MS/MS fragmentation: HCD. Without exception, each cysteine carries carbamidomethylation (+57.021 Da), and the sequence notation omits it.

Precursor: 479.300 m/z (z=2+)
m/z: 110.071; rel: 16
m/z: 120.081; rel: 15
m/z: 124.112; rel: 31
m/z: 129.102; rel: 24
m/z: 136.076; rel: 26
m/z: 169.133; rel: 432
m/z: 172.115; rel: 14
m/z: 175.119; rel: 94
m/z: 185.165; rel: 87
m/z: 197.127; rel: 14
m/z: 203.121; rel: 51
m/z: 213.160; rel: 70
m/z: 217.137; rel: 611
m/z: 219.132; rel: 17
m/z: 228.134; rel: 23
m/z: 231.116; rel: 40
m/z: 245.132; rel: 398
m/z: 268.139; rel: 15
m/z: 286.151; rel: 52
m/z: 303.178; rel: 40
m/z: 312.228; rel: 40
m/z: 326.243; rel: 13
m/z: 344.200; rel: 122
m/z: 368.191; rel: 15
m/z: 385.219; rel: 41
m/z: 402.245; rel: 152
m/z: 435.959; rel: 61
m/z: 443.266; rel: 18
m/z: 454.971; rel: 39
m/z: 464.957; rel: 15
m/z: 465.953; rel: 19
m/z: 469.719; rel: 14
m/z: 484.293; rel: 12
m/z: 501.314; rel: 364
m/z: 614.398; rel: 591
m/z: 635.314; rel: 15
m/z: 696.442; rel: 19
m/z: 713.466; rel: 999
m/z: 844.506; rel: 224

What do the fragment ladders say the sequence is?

The neutral mass is 956.585 Da for the 2+ precursor at m/z 479.300.

y ions: C-terminus first, starting mass water plus a proton (19.018):
y1 175.119: +156.101 = R
y2 303.178: +128.059 = Q
y3 402.245: +99.067 = V
y4 501.314: +99.069 = V
y5 614.398: +113.084 = L/I
y6 713.466: +99.068 = V
y7 844.506: +131.040 = M
From the end of the y ladder to the whole peptide (MH+): 113.09 = L/I

b ions read from the N-terminal end; the starting point is a proton (1.007):
b2 245.132: +244.125 = a gap that may be F + P, or L/I + M (this step gives no order)
b3 344.200: +99.068 = V

Match: IMVLVVQR, calculated mass 956.584 Da. Telling L from I takes more than these masses.

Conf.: 99%
Identified fragments:
175.119	y1
185.165	VL-CO internal
203.121	MV-CO internal
213.160	VL internal
217.137	a2
228.134	VQ internal
231.116	MV internal
245.132	b2
286.151	y2-NH3
303.178	y2
312.228	VLV internal
344.200	b3
385.219	y3-NH3
402.245	y3
443.266	MVLV internal
501.314	y4
614.398	y5
696.442	y6-NH3
713.466	y6
844.506	y7